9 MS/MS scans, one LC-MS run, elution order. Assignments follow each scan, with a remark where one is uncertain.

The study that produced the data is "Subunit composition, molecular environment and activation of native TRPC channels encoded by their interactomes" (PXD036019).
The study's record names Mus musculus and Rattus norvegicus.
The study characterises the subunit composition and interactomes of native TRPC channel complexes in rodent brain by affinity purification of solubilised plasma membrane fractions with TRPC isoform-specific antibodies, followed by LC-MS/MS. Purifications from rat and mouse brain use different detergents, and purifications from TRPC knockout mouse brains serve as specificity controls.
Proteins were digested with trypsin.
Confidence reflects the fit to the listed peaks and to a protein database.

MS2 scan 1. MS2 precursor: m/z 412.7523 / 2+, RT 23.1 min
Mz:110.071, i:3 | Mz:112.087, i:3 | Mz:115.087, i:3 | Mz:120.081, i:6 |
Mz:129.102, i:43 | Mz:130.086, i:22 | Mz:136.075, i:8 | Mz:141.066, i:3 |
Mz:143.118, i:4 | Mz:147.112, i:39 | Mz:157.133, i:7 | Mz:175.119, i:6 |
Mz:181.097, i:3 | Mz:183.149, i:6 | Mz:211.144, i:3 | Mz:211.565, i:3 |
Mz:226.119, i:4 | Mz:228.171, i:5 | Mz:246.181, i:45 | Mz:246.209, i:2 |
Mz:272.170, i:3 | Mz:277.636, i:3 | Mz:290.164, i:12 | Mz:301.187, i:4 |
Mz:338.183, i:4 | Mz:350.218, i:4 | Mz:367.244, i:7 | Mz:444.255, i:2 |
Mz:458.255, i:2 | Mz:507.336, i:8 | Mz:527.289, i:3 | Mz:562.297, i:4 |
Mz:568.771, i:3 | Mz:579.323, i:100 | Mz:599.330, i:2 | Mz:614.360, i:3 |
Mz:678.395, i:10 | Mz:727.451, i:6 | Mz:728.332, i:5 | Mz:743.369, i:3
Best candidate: PLRPDVK
Match probability: 90%
Assigned peaks: y1 +K 147.112, y2 +V 246.181, y4 +PD 458.255, y5 +R 614.360, y6 +L 727.451, b2 +PL 211.144, b3 +R 367.244, b5 +PD 579.323, b5(2+) 290.164, b6 +V 678.395, y1-18 129.102, y1-17 130.086, y2-18 228.171, b3-17 350.218, b5-17 562.297, a2 183.149, R-17 immonium 112.087

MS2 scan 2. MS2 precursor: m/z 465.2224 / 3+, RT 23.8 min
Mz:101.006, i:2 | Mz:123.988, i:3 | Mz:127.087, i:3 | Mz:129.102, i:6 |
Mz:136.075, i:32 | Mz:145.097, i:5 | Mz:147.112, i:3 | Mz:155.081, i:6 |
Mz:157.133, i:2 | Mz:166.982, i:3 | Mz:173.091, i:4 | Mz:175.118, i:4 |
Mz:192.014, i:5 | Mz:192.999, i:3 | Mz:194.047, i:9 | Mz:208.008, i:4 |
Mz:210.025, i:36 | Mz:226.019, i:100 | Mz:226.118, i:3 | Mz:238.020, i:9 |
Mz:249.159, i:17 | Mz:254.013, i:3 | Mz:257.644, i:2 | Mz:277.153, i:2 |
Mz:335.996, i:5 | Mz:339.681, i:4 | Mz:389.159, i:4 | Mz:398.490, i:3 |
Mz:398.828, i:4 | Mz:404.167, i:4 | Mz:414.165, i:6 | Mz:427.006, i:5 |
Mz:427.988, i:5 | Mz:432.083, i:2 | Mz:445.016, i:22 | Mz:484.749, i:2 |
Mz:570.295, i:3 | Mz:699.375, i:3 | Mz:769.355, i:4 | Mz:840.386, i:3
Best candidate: none found

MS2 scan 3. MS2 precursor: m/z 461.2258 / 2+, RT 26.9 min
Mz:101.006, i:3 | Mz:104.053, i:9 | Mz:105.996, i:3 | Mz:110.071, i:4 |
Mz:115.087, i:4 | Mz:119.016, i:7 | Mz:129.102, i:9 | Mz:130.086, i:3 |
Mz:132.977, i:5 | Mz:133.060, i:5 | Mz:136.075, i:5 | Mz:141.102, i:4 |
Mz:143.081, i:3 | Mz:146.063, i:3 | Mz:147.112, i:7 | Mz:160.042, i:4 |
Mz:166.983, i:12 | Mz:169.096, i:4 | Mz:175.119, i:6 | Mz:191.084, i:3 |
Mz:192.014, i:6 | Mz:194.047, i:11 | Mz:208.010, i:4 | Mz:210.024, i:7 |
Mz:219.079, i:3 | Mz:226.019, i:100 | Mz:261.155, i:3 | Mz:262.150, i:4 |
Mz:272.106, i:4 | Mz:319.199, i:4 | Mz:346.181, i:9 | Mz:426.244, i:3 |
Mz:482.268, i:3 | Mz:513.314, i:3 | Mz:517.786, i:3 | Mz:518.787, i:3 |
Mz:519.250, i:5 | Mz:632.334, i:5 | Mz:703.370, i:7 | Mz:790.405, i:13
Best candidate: MSALQESR
Match probability: 95%
Assigned peaks: y1 +R 175.119, y2 +S 262.150, y4 +QE 519.250, y5 +L 632.334, y6 +A 703.370, y7 +S 790.405, b2 +MS 219.079, b3-18 272.106, a2 191.084, M immonium 104.053

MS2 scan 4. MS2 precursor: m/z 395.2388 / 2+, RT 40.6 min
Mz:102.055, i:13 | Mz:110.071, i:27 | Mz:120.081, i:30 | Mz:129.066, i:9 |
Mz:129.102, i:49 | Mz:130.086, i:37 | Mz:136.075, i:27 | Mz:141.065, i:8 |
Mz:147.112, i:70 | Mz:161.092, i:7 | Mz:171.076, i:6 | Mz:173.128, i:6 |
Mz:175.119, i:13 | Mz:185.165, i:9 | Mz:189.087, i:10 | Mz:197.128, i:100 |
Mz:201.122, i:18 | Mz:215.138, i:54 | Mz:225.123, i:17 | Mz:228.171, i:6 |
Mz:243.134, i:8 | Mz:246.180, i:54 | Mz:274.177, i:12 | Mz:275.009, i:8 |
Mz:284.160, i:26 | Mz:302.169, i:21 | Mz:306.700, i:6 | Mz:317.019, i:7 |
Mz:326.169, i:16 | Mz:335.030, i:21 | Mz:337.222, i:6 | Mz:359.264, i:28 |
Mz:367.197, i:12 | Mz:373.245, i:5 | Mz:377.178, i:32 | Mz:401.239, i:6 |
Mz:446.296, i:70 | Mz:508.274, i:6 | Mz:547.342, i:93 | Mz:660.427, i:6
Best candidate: ELTSLVK
Match probability: 98%
Assigned peaks: y1 +K 147.112, y2 +V 246.180, y3 +L 359.264, y4 +S 446.296, y5 +T 547.342, y5(2+) 274.177, y6 +L 660.427, b2 +EL 243.134, y1-18 129.102, y1-17 130.086, y2-18 228.171, b2-18 225.123, b3-18 326.169, a1 102.055, a2 215.138, int. TS-28 161.092, int. TS-18 171.076, int. SL-28 173.128, int. TS 189.087, int. SL 201.122, int. LTS-18 284.160, int. LTS 302.169, int. TSLV 401.239

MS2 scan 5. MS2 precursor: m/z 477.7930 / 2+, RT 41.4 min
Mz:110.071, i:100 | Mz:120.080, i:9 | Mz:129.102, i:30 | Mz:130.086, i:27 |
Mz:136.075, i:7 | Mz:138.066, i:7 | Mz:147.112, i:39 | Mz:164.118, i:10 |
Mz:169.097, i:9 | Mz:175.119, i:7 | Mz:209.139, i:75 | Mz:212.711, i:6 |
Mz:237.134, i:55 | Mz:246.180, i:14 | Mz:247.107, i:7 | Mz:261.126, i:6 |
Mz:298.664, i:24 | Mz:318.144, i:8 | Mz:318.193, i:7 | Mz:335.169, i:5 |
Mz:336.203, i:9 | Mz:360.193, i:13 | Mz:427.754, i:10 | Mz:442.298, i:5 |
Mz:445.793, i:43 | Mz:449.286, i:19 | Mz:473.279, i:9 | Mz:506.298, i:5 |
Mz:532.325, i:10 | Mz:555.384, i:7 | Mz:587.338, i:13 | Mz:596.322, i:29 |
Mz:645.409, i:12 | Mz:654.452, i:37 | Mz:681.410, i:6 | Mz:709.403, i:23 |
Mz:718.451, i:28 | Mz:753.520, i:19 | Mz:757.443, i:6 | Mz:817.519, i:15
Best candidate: HVVLM(ox)LVK
Match probability: 99%
Assigned peaks: y1 +K 147.112, y2 +V 246.180, y4 +M(ox)L 506.298, y6 +VL 718.451, y7 +V 817.519, b2 +HV 237.134, b3 +V 336.203, b4 +L 449.286, b5 +M(ox) 596.322, b5(2+) 298.664, b6 +L 709.403, y1-18 129.102, y1-17 130.086, y4-64 442.298, y5-64 555.384, y6-64 654.452, y7-64 753.520, b3-18 318.193, b5-64 532.325, b6-64 645.409, a2 209.139, a6 681.410, p-64(2+) 445.793, int. LM(ox) 261.126, int. VLM(ox) 360.193, int. VLM(ox)L 473.279, H immonium 110.071

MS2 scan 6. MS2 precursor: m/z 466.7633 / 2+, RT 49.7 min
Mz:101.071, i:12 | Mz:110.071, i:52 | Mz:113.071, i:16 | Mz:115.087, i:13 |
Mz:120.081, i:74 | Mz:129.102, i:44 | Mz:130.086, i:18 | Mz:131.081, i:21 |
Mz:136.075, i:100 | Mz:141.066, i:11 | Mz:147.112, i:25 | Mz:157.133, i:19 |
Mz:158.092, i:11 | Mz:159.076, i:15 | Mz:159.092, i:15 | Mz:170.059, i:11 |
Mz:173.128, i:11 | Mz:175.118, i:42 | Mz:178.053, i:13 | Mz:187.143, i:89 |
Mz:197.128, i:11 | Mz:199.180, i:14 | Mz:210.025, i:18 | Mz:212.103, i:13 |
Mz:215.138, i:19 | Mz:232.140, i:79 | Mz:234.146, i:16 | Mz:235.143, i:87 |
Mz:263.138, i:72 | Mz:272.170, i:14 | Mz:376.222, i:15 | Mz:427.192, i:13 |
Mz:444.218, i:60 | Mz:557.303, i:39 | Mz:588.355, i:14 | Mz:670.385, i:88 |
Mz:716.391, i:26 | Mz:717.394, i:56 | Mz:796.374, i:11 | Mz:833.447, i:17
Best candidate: VYLLPDGR
Match probability: 95%
Assigned peaks: y1 +R 175.118, y2 +G 232.140, y4 +PD 444.218, y5 +L 557.303, y6 +L 670.385, y7 +Y 833.447, b2 +VY 263.138, b3 +L 376.222, y1-17 158.092, y4-17 427.192, a2 235.143, Y immonium 136.075

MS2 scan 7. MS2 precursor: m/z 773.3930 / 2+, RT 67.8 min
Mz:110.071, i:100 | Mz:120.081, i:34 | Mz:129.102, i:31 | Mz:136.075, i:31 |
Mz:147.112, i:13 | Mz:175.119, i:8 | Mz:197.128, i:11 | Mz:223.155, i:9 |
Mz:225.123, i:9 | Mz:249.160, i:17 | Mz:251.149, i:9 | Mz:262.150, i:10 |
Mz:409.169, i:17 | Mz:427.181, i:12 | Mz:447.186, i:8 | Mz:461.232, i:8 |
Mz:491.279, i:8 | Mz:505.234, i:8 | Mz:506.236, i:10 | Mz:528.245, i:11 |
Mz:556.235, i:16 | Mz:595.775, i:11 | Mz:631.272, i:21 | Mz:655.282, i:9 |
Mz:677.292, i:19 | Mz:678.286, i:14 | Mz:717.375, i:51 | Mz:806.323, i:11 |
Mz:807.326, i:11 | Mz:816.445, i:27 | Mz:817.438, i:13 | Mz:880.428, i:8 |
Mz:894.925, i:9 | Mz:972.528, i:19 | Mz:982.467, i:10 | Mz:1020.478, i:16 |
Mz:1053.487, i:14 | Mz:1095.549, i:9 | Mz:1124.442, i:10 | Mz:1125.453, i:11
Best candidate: (pyro)-QIDSFGVVPESGSLK
Match probability: 98%
Assigned peaks: y1 +K 147.112, y5 491.279, y7 +PE 717.375, y8 +V 816.445, y10 +GV 972.528, b2 +(pyro)-QI 225.123, b4 +DS 427.181, b6 +FG 631.272, y1-18 129.102, b4-18 409.169, b5-18 556.235, a2 197.128, F immonium 120.081, y8 M+1 817.438

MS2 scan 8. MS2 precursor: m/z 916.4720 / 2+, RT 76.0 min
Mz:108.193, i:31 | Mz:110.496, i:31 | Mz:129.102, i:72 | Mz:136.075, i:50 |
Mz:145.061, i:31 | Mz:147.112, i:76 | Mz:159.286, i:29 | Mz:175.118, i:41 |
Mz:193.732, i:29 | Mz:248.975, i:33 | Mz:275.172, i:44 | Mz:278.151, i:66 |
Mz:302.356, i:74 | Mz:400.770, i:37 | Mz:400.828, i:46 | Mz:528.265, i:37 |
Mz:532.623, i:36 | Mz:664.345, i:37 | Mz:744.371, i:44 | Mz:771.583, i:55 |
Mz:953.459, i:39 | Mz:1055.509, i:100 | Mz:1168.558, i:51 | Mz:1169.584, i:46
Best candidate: unknown

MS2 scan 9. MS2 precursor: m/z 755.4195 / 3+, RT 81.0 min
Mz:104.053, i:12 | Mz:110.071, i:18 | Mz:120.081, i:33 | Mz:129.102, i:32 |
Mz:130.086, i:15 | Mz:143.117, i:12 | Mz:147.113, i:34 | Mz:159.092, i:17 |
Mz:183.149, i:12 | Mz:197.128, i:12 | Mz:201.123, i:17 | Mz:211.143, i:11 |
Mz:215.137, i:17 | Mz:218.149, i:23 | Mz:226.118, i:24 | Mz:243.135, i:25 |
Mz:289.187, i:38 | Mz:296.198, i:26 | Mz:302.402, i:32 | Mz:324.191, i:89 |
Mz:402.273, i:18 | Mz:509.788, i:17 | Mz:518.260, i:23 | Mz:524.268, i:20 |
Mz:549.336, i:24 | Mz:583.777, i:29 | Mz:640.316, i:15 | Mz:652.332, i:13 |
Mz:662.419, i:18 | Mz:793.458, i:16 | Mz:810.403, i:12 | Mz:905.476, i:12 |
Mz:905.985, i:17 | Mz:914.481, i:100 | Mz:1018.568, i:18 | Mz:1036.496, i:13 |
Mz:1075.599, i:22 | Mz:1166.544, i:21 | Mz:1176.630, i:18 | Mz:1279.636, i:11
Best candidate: (pyro)-QIVLPPLTDQTGPQMIFIAAK
Match probability: 99%
Assigned peaks: y1 +K 147.113, y2 +A 218.149, y3 +A 289.187, y4 +I 402.273, y5 +F 549.336, y6 +I 662.419, y7 +M 793.458, y9 +PQ 1018.568, y9(2+) 509.788, y10 +G 1075.599, y11 +T 1176.630, y17(2+) 914.481, b3 +(pyro)-QIV 324.191, y1-18 129.102, y1-17 130.086, y2-17 201.123, y17-18(2+) 905.476, y17-17(2+) 905.985, a2 197.128, a3 296.198, int. LP-28 183.149, int. LP 211.143, int. LT 215.137, int. PQ 226.118, int. PPLTD 524.268, int. PPLTDQ 652.332, M immonium 104.053, F immonium 120.081